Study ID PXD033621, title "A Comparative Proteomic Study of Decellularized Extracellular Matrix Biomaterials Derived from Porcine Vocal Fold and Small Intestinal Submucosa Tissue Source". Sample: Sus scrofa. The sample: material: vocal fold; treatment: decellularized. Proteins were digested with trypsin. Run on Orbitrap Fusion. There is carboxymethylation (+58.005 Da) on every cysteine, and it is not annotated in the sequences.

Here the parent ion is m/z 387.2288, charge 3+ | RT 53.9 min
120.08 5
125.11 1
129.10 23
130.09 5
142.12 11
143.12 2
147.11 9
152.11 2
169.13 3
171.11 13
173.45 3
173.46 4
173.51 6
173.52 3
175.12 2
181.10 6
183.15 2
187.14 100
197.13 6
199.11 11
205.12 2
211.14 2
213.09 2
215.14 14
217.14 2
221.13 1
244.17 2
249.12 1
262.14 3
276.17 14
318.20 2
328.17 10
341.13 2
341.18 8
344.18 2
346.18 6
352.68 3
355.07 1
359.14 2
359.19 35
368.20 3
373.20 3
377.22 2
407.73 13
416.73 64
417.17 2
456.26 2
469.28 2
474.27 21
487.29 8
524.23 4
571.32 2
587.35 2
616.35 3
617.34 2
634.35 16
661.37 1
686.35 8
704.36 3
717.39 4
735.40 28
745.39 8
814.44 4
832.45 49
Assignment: ITIPTFKPDK
Probability: 0.99
Chemical formula: C55H90N12O15
Calculated mass: 1158.6649 Da
Error: -0.2 ppm
Precursor neutral mass: 1158.665 Da
Residues whose order the peaks leave open: I1-T2
Fragment ions:
120.08,imm(F)
129.10,y1-H2O
130.09,y1-NH3
147.11,y1
171.11,PT-CO internal
181.10,PT-H2O internal
183.15,IP-CO internal
187.14,a2
197.13,b2-H2O
199.11,PT internal
211.14,IP internal
213.09,PD internal
215.14,b2
221.13,TF-CO internal
249.12,TF internal
262.14,y2
276.17,FK internal
328.17,PTF-H2O internal
341.18,y3-H2O
346.18,PTF internal
359.19,y3
368.20,y6++
377.22,TFK internal
407.73,y7-H2O++
416.73,y7++
469.28,y4-H2O
474.27,PTFK internal
487.29,y4
571.32,PTFKP internal
616.35,y5-H2O
634.35,y5
686.35,PTFKPD internal
717.39,y6-H2O
735.40,y6
814.44,y7-H2O
832.45,y7